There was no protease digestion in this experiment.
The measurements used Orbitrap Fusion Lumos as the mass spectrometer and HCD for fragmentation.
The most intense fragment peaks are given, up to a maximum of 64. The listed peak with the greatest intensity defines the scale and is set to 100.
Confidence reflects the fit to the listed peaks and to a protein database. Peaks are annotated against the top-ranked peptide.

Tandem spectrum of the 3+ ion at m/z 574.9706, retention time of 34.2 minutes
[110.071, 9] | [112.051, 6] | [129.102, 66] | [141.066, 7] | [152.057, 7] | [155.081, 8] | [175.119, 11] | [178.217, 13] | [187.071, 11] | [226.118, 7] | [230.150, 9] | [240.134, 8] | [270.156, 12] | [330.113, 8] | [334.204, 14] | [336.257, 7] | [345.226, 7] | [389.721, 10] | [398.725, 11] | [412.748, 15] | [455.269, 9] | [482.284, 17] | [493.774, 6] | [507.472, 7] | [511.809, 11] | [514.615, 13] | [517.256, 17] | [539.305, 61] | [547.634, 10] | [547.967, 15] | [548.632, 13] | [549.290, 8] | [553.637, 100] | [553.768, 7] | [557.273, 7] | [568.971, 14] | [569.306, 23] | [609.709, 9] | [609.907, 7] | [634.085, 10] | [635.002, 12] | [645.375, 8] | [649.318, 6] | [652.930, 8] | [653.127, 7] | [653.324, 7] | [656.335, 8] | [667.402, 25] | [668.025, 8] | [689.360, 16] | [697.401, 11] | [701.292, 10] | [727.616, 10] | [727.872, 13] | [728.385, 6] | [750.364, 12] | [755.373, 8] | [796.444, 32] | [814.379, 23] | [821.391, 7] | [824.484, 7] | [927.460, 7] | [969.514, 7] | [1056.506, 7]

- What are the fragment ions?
  y1 +R at 175.119, y3 +GI at 345.226, y4 +H at 482.284, y5 +G at 539.305, y5²⁺ at 270.156, y6 +K at 667.402, y6²⁺ at 334.204, y7 +E at 796.444, y7²⁺ at 398.725, y8²⁺ +I at 455.269, y9²⁺ +L at 511.809, y12²⁺ +NKE at 697.401, b3 +(pyro)-QAM(ox) at 330.113, b6 +NKE at 701.292, b7 +L at 814.379, b8 +I at 927.460, b9 +E at 1056.506, y7-H2O²⁺ at 389.721, a2 at 155.081, prec-CH4SO³⁺ at 553.637, prec-H2O³⁺ at 568.971, Imm-H at 110.071, prec-H2O³⁺ iso1 at 569.306

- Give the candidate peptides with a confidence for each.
  (pyro)-QAM(ox)NKELIEKGHGIR, 0.99

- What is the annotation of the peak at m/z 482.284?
  Identity of m/z 482.284: y4 - the last 4 residues (HGIR), charge 1+.